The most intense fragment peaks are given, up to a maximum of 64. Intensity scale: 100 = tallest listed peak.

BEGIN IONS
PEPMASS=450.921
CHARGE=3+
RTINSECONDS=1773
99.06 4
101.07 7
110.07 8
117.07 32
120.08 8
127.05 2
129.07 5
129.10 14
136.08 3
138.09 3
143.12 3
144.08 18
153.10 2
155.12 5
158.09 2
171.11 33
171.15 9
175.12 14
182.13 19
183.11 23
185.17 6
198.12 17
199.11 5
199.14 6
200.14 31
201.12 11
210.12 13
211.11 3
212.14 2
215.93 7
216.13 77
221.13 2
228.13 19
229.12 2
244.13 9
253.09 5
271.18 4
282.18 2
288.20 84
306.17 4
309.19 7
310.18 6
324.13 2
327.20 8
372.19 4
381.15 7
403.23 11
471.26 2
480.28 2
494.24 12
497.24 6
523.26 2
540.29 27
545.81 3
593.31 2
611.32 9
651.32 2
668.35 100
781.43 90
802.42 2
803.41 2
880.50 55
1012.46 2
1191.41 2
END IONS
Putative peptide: [Carbamidomethyl]-SVQVVLGAHDLR (prob. 70%)
Neutral mass: 1349.741 Da
Ion assignments:
| m/z | ion |
|---|---|
| 175.12 | y1 |
| 288.20 | y2 |
| 403.23 | y3 |
| 540.29 | y4 |
| 611.32 | y5 |
| 306.17 | y5^2 |
| 668.35 | y6 |
| 781.43 | y7 |
| 880.50 | y8 |
| 244.13 | b2 |
| 372.19 | b3 |
| 471.26 | b4 |
| 158.09 | y1-17 |
| 271.18 | y2-17 |
| 523.26 | y4-17 |
| 651.32 | y6-17 |
| 545.81 | y10-17^2 |
| 117.07 | a1 |
| 216.13 | a2 |
| 129.07 | internal-GA |
| 143.12 | internal-LG-28 |
| 171.11 | internal-LG |
| 171.15 | internal-VV-28 |
| 199.14 | internal-VV |
| 200.14 | internal-VQ-28 |
| 201.12 | internal-DL-28 |
| 228.13 | internal-VQ |
| 229.12 | internal-DL |
| 253.09 | internal-HD |
| 324.13 | internal-AHD |
| 327.20 | internal-VQV |
| 381.15 | internal-GAHD |
| 101.07 | Q immonium |
| 110.07 | H immonium |

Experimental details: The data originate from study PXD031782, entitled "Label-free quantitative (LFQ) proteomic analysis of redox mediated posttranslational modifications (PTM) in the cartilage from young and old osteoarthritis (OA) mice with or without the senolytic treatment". Organism(s): Mus musculus. Sample details: strain: C57BL/6; material: knee joint cartilage; health: osteoarthritis (anterior cruciate ligament transection). Enzyme used for proteolysis: trypsin. Mass spectrometer: Q Exactive HF.